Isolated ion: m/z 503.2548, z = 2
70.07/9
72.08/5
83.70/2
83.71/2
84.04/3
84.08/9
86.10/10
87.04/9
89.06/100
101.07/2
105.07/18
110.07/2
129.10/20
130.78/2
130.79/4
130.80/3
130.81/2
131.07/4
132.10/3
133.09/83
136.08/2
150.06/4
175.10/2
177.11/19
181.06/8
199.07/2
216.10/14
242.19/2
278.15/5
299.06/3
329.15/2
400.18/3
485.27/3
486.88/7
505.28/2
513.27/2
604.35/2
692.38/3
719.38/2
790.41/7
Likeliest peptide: SQADVNLKM, good
Modified residues: none; Chemical formula: C41H72N12O15S; Calculated mass: 1004.4961 Da; Intensity explained: 17%; Cleavages seen: 6 of 8; From protein: Protein rogdi homolog (ROGDI, Q9GZN7); Residues: 83-91; Protein's organism: Homo sapiens; Observed mass: 1004.495 Da; Residues whose order the peaks leave open: S1-Q2, N6-L7
Fragment annotation:
y1	150.06
y2	278.15
y4	505.28
y5	604.35
y6	719.38
y7	790.41
b2	216.10
b2-NH3	199.07
V immonium	72.08
Q-NH3 immonium	84.04
K-NH3 immonium	84.08
L/I immonium	86.10
Q immonium	101.07

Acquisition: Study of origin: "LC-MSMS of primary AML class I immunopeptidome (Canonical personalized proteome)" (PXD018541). Species: Homo sapiens. Keep in mind that nobody digested this sample with a protease before measuring it. Acquisition was done on Q Exactive HF.